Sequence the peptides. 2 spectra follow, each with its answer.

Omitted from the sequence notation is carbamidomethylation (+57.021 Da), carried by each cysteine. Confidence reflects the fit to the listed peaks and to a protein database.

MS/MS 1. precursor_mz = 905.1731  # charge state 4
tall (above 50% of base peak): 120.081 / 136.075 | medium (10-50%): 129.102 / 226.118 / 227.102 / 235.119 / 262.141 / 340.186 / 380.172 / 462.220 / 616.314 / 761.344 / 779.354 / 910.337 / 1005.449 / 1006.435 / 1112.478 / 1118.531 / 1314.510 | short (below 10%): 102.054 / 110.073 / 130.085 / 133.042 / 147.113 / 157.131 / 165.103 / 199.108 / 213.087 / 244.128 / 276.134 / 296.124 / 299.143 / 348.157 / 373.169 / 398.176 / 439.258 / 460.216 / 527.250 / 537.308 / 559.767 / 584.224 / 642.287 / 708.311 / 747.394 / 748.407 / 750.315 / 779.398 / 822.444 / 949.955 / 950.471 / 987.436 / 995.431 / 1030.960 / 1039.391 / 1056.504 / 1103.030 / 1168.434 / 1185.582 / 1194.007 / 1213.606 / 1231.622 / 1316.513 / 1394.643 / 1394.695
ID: HPYFYAPELLYYANKYNGVFQECCQAEDK [highly likely]
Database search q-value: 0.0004; Protein match: Albumin (ALB, P02769); Taxon: Bos taurus; Observed mass: 3616.663 Da
What each peak is: 147.113 = y1+ +K, 262.141 = y2+ +D, 462.220 = y4+ +AE, 750.315 = y6+ +CQ, 910.337 = y7+ +C, 1039.391 = y8+ +E, 584.224 = y9++ +Q, 1314.510 = y10+ +F, 995.431 = y16++, 1030.960 = y17++ +A, 1112.478 = y18++ +Y, 1194.007 = y19++ +Y, 235.119 = b2+ +HP, 398.176 = b3+ +Y, 708.311 = b5+ +FY, 779.354 = b6+ +A, 1005.449 = b8+ +PE, 1118.531 = b9+ +L, 559.767 = b9++, 1231.622 = b10+ +L, 616.314 = b10++, 1394.695 = b11+ +Y, 1103.030 = b18++, 129.102 = y1-H2O+, 130.085 = y1-NH3+, 244.128 = y2-H2O+, 373.169 = y3-H2O+, 380.172 = b3-H2O+, 527.250 = b4-H2O+, 761.344 = b6-H2O+, 987.436 = b8-H2O+, 1213.606 = b10-H2O+, 199.108 = int. PE-CO, 227.102 = int. PE, 276.134 = int. FQ, 340.186 = int. PEL, 779.398 = int. PELLYY, 102.054 = immonium E, 110.073 = immonium H, 120.081 = immonium F, 133.042 = immonium C(cam), 136.075 = immonium Y

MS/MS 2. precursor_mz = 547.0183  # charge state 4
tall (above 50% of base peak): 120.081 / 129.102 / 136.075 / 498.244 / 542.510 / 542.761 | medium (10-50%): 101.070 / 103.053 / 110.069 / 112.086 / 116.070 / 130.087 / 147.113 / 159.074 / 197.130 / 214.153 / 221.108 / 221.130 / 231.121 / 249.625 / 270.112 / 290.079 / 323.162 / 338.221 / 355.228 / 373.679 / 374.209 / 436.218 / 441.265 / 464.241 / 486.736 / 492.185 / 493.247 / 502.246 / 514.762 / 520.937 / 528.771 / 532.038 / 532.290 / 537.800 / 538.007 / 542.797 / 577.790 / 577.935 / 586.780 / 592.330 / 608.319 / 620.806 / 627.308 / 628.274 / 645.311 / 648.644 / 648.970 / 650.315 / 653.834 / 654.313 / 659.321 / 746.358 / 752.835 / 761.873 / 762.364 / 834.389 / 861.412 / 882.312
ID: QLLYKHFDGSYSTFGEHR [highly likely]
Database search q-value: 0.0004; Protein match: Alpha-2-macroglobulin (A2M, Q7SIH1); Taxon: Bos taurus; Observed mass: 2184.044 Da
What each peak is: 498.244 = y4+, 249.625 = y4++, 645.311 = y5+ +F, 323.162 = y5++, 746.358 = y6+ +T, 373.679 = y6++, 628.274 = y11++, 834.389 = y14++ +KHF, 648.644 = y16+++ +LY, 486.736 = y16++++, 355.228 = b3+ +QLL, 627.308 = y5-H2O+, 514.762 = b8-NH3++, 586.780 = b10-NH3++, 761.873 = b13-H2O++, 762.364 = b13-NH3++, 101.070 = a1+, 214.153 = a2+, 542.510 = precursor-H2O++++, 542.761 = precursor-NH3++++, 110.069 = immonium H, 112.086 = immonium R-NH3, 120.081 = immonium F, 136.075 = immonium Y

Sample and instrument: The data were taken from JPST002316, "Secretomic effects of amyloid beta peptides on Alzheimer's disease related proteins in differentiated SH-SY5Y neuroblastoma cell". Taxonomy: Homo sapiens. Digested with trypsin. Fragmentation | HCD.